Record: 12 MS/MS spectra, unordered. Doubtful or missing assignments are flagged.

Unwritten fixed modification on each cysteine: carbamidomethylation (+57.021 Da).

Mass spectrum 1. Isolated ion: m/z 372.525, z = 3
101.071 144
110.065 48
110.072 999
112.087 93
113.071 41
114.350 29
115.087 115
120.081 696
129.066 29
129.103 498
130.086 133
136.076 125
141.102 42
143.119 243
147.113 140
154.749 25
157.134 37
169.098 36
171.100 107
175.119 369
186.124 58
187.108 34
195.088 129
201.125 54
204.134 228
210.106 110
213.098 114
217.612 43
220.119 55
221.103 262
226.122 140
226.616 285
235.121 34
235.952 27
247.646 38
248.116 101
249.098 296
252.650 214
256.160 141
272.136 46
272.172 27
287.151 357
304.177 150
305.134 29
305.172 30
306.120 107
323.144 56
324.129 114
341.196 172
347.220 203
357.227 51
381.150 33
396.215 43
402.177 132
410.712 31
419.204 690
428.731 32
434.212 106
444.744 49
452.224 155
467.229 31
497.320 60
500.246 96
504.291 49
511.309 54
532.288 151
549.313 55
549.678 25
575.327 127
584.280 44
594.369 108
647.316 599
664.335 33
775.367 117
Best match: FRDLDQHGK (confidence 99%)
PTMs: none | Monoisotopic mass: 1114.5520 Da | Intensity explained: 62% | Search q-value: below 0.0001
Fragment matches:
101.07  immonium Q
110.07  immonium H
112.09  immonium R-NH3
120.08  immonium F
129.10  y1-H2O+
130.09  y1-NH3+
147.11  y1+
171.10  y3++
186.12  y2-H2O+
187.11  y2-NH3+
195.09  internal HG
204.13  y2+
210.11  b3++
226.62  y4-NH3++
272.14  internal RD
287.15  b2-NH3+
304.18  b2+
323.14  internal QHG
341.20  y3+
381.15  internal DQH
402.18  b3-NH3+
419.20  b3+
452.22  y4-NH3+
500.25  internal RDLD
504.29  a4+
532.29  b4+
584.28  y5+
647.32  b5+
775.37  b6+

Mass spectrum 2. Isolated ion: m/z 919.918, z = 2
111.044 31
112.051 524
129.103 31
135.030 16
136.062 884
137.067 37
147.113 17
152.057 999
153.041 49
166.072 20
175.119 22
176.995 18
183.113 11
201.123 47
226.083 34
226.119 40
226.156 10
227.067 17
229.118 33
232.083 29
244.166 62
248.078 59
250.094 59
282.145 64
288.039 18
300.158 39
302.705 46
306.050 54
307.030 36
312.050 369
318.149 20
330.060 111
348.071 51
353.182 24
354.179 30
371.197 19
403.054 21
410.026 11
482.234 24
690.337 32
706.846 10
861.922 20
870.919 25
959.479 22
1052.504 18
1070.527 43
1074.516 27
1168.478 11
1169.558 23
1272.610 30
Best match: EVAASNVSGGESRPSS(ph)PK (confidence 45%); or EVAASNVSGGES(ph)RPSSPK (confidence 20%); or EVAASNVSGGESRPS(ph)SPK (confidence 15%); or EVAASNVS(ph)GGESRPSSPK (confidence 5%)
Localization is not certain.
Fragment matches, taking the likeliest candidate:
129.10  y1-H2O+
147.11  y1+
201.12  a2+
226.16  y2-H2O+
229.12  b2+
244.17  y2+
282.15  b3-H2O+
300.16  b3+
353.18  b4-H2O+
371.20  b4+
870.92  parent-H3PO4++
1070.53  y11-H3PO4+
1168.48  y11+

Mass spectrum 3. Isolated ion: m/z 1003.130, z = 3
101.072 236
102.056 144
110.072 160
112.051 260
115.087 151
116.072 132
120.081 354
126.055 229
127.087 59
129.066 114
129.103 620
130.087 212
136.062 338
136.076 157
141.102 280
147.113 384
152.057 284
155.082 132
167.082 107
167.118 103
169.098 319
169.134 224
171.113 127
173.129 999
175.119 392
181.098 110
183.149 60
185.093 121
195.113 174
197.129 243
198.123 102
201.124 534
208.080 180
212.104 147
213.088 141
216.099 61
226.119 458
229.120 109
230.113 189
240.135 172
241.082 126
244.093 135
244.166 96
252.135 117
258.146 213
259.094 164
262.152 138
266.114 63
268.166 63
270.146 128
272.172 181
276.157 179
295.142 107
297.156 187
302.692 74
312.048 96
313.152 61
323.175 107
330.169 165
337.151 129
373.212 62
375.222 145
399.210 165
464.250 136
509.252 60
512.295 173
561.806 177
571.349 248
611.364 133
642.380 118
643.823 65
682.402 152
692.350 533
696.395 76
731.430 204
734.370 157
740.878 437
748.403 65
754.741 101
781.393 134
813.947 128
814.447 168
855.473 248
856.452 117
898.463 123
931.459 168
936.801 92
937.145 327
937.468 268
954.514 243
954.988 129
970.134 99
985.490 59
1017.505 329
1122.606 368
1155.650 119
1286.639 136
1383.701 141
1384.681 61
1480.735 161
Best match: SGSGT(ph)PDTTSDASVLAPPPTAPWAGTETQK (confidence 30%); or S(ph)GSGTPDTTSDASVLAPPPTAPWAGTETQK (confidence 15%); or SGS(ph)GTPDTTSDASVLAPPPTAPWAGTETQK (confidence 5%)
Localization is not certain.
Fragment matches, taking the likeliest candidate:
101.07  immonium Q
102.06  immonium E
129.10  y1-H2O+
130.09  y1-NH3+
147.11  y1+
258.15  y2-NH3+
295.14  y5-NH3++
509.25  y9++
643.82  y12++
692.35  y13++
734.37  y7+
740.88  y14++
1017.51  y9+
1286.64  y12+
1383.70  y13+
1480.74  y14+

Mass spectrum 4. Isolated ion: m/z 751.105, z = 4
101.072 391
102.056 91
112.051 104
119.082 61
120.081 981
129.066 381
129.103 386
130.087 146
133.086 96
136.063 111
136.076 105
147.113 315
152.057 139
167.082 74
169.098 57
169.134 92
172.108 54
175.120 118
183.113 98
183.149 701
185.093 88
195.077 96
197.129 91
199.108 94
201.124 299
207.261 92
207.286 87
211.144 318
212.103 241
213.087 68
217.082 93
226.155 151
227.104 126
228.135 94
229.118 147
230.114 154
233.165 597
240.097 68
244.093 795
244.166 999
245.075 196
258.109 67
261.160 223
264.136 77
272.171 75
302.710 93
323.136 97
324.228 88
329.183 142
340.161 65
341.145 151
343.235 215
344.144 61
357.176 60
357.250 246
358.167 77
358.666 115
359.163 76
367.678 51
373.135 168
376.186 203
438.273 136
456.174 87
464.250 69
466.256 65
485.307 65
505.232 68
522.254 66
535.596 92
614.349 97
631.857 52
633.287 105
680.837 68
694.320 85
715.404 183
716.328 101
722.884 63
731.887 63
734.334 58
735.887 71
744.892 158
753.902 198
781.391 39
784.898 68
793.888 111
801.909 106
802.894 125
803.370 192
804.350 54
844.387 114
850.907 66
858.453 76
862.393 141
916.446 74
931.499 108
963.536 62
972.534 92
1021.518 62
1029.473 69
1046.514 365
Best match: FLDEQTQPILNPETEKT(ph)SRPSS(ph)PVK (confidence 25%); or FLDEQTQPILNPETEKTS(ph)RPSS(ph)PVK (confidence 15%); or FLDEQTQPILNPETEKT(ph)S(ph)RPSSPVK (confidence 10%); or FLDEQTQPILNPET(ph)EKTSRPSS(ph)PVK (confidence 10%)
Localization is not certain.
Fragment matches, taking the likeliest candidate:
101.07  immonium Q
102.06  immonium E
120.08  immonium F
129.10  y1-H2O+
130.09  y1-NH3+
147.11  y1+
233.17  a2+
261.16  b2+
323.14  internal NPE-H2O
324.23  internal PIL
341.15  internal NPE
343.24  y3+
373.14  internal DEQ
376.19  b3+
438.27  internal PILN
505.23  b4+
633.29  b5+
694.32  y6+
716.33  b6-H2O+
734.33  b6+
802.89  y14-H3PO4++
844.39  b7-H2O+
862.39  b7+
916.45  y16-H3PO4++
1021.52  y18-H3PO4++

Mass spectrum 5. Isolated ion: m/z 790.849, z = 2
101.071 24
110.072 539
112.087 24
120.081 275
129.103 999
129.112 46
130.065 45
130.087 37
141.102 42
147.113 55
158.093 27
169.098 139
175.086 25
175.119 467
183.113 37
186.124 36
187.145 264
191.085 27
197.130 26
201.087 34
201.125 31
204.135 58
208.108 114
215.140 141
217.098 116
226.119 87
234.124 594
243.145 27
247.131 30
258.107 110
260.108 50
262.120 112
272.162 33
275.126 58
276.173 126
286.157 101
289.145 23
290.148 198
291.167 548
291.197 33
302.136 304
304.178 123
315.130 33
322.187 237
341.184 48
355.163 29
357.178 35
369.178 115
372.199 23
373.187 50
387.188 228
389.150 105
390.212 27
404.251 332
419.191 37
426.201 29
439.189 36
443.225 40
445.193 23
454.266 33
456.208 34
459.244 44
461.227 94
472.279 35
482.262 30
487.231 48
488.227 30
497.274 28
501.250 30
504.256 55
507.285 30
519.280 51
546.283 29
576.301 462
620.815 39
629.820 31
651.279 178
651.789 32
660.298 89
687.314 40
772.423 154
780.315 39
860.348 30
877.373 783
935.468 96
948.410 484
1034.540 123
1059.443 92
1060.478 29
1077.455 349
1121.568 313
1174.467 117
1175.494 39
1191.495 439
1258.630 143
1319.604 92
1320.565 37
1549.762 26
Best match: NFKNEAPETMEDR (confidence 90%)
PTMs: none | Monoisotopic mass: 1579.6937 Da | Intensity explained: 39% | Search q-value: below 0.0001
Fragment matches:
112.09  immonium R-NH3
120.08  immonium F
129.11  immonium R
158.09  y1-NH3+
175.12  y1+
234.12  a2+
262.12  b2+
290.15  y2+
315.13  internal NEA
372.20  b3-H2O+
373.19  b3-NH3+
390.21  b3+
419.19  y3+
439.19  y7++
443.23  internal KNEA
487.23  b4-NH3+
504.26  b4+
651.28  y5+
651.79  y11-NH3++
660.30  y11++
687.31  b6-NH3+
780.32  y6+
860.35  y7-NH3+
877.37  y7+
948.41  y8+
1059.44  y9-H2O+
1077.46  y9+
1174.47  y10-NH3+
1191.50  y10+
1319.60  y11+

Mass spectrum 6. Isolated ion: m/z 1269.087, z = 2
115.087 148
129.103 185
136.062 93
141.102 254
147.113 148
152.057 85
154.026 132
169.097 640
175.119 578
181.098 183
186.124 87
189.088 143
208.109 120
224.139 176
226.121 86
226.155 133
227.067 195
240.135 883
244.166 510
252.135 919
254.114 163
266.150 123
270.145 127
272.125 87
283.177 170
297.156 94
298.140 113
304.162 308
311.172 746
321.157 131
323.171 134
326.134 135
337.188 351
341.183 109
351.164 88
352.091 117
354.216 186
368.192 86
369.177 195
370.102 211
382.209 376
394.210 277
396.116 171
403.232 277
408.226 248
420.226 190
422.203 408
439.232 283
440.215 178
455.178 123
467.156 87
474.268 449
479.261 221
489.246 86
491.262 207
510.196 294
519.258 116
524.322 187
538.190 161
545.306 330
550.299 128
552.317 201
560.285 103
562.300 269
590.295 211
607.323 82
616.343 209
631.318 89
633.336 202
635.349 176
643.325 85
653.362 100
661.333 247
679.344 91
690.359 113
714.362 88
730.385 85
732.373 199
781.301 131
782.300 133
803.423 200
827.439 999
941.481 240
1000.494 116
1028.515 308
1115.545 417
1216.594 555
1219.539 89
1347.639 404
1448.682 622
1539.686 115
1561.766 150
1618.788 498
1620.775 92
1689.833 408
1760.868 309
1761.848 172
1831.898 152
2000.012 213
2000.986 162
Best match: TST(ph)PAPAAAAGLTMTSSNPNAAAVER (confidence 90%); or TS(ph)TPAPAAAAGLTMTSSNPNAAAVER (confidence 5%)
Localization is not certain.
PTMs: phosphorylation on T3 | Monoisotopic mass: 2536.1629 Da | Intensity explained: 53% | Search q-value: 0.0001
Fragment matches, taking the likeliest candidate:
175.12  y1+
189.09  b2+
240.14  internal APA
266.15  internal PAP
272.13  b3-H3PO4+
304.16  y2+
311.17  internal APAA
337.19  internal PAPA
352.09  b3-H2O+
369.18  b4-H3PO4+
370.10  b3+
382.21  internal PAAAA
403.23  y3+
408.23  internal PAPAA
439.23  internal PAAAAG
440.22  b5-H3PO4+
467.16  b4+
474.27  y4+
479.26  internal PAPAAA
510.20  a5+
538.19  b5+
545.31  y5+
616.34  y6+
679.34  b8-H3PO4+
730.39  y7+
827.44  y8+
941.48  y9+
1000.49  y21++
1028.52  y10+
1115.55  y11+
1216.59  y12+
1347.64  y13+
1448.68  y14+
1561.77  y15+
1618.79  y16+
1689.83  y17+
1760.87  y18+
1831.90  y19+

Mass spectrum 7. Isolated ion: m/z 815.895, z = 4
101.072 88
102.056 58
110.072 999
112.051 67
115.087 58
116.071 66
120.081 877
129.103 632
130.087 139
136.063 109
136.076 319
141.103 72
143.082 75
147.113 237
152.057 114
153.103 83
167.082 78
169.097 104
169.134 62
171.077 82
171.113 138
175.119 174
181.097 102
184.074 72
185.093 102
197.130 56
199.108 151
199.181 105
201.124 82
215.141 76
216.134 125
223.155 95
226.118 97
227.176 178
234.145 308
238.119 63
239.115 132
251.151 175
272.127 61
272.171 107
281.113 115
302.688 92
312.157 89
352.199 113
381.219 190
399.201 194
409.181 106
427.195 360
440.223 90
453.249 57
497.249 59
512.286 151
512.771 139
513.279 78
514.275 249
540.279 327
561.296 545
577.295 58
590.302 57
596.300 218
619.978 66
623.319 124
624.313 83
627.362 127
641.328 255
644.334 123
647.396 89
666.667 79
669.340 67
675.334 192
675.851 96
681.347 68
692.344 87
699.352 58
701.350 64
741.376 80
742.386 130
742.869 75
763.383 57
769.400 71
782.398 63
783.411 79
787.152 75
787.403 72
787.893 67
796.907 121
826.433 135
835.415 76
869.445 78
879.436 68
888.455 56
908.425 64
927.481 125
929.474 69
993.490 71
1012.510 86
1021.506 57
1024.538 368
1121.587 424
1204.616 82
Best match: STTHLTPTPSRPSTQHGATT(ph)PPTGSSTLFSK (confidence 60%); or STTHLTPTPSRPSTQHGAT(ph)TPPTGSSTLFSK (confidence 20%); or STTHLTPT(ph)PSRPSTQHGATTPPTGSSTLFSK (confidence 10%)
Localization is not certain.
Fragment matches, taking the likeliest candidate:
101.07  immonium Q
110.07  immonium H
120.08  immonium F
129.10  y1-H2O+
130.09  y1-NH3+
147.11  y1+
167.08  internal PS-H2O
171.08  b2-H2O+
171.11  internal TP-CO
181.10  internal TP-H2O
185.09  internal PS
197.13  internal LT-H2O
199.11  internal TP
215.14  internal LT
216.13  y2-H2O+
223.16  internal HL-CO
234.15  y2+
239.12  internal TH
251.15  internal HL
272.13  b3-H2O+
352.20  internal THL
381.22  y3+
399.20  a4+
409.18  b4-H2O+
427.20  b4+
453.25  internal TTHL
512.29  a5+
512.77  y10++
540.28  b5+
561.30  y11++
577.30  b16+++
596.30  b17+++
619.98  b18+++
623.32  b6-H2O+
641.33  b6+
787.89  b15-H2O++
796.91  b15++
826.43  y8+
927.48  y9+
929.47  b18++
1021.51  b20-H3PO4++
1024.54  y10+
1121.59  y11+
1204.62  y12-H3PO4+

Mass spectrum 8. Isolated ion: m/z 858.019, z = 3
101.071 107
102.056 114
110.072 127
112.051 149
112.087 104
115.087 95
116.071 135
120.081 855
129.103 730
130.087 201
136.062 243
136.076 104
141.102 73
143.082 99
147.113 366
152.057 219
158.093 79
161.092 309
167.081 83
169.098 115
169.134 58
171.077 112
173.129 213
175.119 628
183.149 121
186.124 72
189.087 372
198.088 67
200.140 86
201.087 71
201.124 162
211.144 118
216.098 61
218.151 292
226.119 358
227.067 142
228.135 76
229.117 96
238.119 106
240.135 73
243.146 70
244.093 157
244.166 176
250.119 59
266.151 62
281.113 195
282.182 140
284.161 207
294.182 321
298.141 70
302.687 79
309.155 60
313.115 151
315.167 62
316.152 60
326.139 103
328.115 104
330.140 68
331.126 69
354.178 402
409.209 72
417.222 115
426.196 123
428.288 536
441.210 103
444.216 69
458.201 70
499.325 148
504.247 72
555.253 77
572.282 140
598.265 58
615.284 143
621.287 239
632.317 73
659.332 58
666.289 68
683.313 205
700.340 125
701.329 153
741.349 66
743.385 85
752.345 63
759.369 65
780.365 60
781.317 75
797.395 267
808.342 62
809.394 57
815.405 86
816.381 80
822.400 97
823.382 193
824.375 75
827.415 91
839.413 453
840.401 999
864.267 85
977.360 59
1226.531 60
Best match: TSIDQSINYKDDS(ph)S(ph)DDEAPLAK (confidence 55%); or TSIDQSINY(ph)KDDS(ph)SDDEAPLAK (confidence 10%); or TSIDQSINY(ph)KDDSS(ph)DDEAPLAK (confidence 10%); or TSIDQS(ph)INYKDDS(ph)SDDEAPLAK (confidence 5%)
Localization is not certain.
Fragment matches, taking the likeliest candidate:
101.07  immonium Q
102.06  immonium E
129.10  y1-H2O+
130.09  y1-NH3+
136.08  immonium Y
147.11  y1+
161.09  a2+
171.08  b2-H2O+
189.09  b2+
200.14  y2-H2O+
201.12  y2-NH3+
218.15  y2+
282.18  internal APL
284.16  b3-H2O+
298.14  internal EAP
313.12  internal DQS-H2O
315.17  internal SIN
316.15  internal SID
331.13  internal DQS
428.29  y4+
499.33  y5+

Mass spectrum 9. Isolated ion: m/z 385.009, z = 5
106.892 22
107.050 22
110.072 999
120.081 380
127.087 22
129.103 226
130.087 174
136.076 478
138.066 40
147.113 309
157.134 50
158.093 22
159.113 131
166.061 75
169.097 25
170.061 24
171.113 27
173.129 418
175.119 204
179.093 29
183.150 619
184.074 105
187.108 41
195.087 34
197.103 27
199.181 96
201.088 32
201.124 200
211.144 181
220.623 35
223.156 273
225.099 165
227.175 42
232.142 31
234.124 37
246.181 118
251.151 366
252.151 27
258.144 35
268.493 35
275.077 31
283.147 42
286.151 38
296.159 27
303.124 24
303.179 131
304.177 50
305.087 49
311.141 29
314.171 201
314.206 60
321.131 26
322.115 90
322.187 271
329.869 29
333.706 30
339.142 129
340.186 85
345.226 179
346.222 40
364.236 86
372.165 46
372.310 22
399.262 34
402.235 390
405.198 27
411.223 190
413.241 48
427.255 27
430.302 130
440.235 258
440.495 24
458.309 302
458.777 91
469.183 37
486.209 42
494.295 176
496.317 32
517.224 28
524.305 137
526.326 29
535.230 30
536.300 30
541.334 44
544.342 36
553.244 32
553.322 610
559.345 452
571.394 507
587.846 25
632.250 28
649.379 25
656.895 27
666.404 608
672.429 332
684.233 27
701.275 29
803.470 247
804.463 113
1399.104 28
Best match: VNSHFYSVALHILHQR (confidence 99%)
PTMs: none | Monoisotopic mass: 1920.0118 Da | Intensity explained: 42% | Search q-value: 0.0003
Fragment matches:
110.07  immonium H
120.08  immonium F
136.08  immonium Y
158.09  y1-NH3+
175.12  y1+
220.62  y3++
258.14  internal SVA
268.49  y6+++
286.15  y2-NH3+
303.18  y2+
321.13  internal NSH-H2O
322.19  internal ALH
329.87  y8+++
333.71  y5++
339.14  internal NSH
364.24  internal LHI
372.17  internal SHF
402.24  y6++
440.24  y3+
458.78  y7++
486.21  internal NSHF
494.30  y8++
535.23  internal SHFY
536.30  y4-NH3+
553.32  y4+
649.38  y5-NH3+
666.40  y5+
803.47  y6+

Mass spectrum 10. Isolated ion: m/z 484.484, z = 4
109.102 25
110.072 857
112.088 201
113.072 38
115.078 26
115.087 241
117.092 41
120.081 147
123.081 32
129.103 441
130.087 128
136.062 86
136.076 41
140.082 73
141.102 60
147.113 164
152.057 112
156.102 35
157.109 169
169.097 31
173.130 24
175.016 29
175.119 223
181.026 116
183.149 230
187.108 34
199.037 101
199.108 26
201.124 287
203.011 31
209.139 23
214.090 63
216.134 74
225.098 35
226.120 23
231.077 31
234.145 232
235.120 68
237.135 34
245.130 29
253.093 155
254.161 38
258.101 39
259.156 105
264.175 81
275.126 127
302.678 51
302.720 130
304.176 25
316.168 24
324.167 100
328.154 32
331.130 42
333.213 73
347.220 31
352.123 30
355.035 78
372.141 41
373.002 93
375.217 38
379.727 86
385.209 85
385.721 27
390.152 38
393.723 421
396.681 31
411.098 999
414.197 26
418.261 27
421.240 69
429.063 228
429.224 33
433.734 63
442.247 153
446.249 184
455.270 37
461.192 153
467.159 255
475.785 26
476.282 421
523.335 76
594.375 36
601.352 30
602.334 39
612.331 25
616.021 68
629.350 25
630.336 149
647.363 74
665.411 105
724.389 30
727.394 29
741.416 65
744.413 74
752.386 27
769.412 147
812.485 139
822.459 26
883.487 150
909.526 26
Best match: HHDAPPHVKS(ph)DTSLVSK (confidence 50%); or HHDAPPHVKSDT(ph)SLVSK (confidence 25%); or HHDAPPHVKSDTS(ph)LVSK (confidence 25%)
Localization is not certain.
Fragment matches, taking the likeliest candidate:
110.07  immonium H
129.10  y1-H2O+
130.09  y1-NH3+
147.11  y1+
216.13  y2-H2O+
234.15  y2+
275.13  b2+
328.15  b6++
333.21  y3+
372.14  b3-H2O+
390.15  b3+
396.68  b7++
461.19  b4+

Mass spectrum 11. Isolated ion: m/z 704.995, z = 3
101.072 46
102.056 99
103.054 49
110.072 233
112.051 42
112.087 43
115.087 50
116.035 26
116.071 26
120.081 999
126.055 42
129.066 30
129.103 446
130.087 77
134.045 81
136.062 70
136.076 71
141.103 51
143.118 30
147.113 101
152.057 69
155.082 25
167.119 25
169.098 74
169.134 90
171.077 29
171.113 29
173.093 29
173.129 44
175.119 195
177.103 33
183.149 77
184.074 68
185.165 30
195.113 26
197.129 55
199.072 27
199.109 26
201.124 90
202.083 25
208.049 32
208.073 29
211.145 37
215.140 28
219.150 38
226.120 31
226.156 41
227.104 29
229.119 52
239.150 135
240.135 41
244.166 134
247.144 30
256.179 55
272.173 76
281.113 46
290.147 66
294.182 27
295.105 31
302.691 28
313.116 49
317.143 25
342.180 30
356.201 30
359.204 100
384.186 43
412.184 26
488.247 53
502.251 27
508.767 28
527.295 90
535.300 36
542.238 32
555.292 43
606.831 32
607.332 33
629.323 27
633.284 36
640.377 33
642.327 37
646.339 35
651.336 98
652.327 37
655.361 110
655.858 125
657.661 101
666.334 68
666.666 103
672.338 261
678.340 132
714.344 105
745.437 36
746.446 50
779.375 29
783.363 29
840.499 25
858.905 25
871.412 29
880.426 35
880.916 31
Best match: VRPSDRYEKTS(ph)PEEPSR (confidence 90%); or VRPSDRYEKT(ph)SPEEPSR (confidence 5%)
Localization is not certain.
PTMs: phosphorylation on S11 | Monoisotopic mass: 2111.9637 Da | Intensity explained: 36%
Fragment matches, taking the likeliest candidate:
102.06  immonium E
112.09  immonium R-NH3
120.08  b2-NH3++
136.08  immonium Y
175.12  y1+
239.15  b2-NH3+
256.18  b2+
342.18  y3-NH3+
356.20  b6++
359.20  y3+
488.25  y4+
502.25  b8++
527.30  a5+
555.29  b5+
651.34  b11-H3PO4++
672.34  parent-H3PO4+++
714.34  y6+
783.36  y7-H3PO4+
880.43  y15-H3PO4++

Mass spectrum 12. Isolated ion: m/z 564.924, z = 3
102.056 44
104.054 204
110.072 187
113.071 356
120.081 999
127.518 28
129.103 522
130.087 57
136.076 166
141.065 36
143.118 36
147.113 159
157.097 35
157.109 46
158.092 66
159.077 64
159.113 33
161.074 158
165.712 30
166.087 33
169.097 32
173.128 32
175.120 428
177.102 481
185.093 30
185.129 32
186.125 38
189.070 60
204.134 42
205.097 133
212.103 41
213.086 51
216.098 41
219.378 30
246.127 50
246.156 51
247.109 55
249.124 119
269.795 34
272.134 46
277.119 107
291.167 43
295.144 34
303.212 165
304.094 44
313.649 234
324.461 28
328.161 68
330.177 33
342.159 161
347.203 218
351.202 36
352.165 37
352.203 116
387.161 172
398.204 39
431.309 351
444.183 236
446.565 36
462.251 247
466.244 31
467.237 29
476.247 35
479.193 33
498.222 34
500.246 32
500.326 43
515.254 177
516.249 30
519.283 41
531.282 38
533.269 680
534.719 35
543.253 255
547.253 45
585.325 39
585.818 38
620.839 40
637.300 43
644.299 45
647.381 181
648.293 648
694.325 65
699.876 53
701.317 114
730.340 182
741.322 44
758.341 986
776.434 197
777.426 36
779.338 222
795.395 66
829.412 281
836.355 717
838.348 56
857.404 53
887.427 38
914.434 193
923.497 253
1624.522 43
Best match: RDDGVTGGVGMDGETAR (confidence 99%)
PTMs: none | Monoisotopic mass: 1691.7533 Da | Intensity explained: 54% | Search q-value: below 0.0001
Fragment matches:
102.06  immonium E
104.05  immonium M
129.10  internal GV-CO
141.07  internal TG-H2O
157.10  internal GV
157.11  y1-H2O+
158.09  y1-NH3+
159.08  internal TG
161.07  internal GM-CO
175.12  y1+
189.07  internal GM
216.10  internal TGG
246.16  y2+
272.13  b2+
304.09  internal GMD
313.65  b6-H2O++
330.18  y3-NH3+
342.16  b7-H2O++
347.20  y3+
387.16  b3+
444.18  b4+
476.25  y4+
515.25  y5-H2O+
516.25  y5-NH3+
533.27  y5+
543.25  b5+
644.30  b6+
648.29  y6+
701.32  b7+
741.32  b8-NH3+
758.34  b8+
779.34  y7+
829.41  a9+
836.36  y8+
857.40  b9+
914.43  b10+

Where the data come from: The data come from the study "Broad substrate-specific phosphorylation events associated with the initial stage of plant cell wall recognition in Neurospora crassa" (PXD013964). Organism of origin: Neurospora crassa. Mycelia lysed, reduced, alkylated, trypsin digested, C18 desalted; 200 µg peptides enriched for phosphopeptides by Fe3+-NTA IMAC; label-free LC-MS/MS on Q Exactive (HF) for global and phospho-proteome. Proteolysis was carried out with trypsin.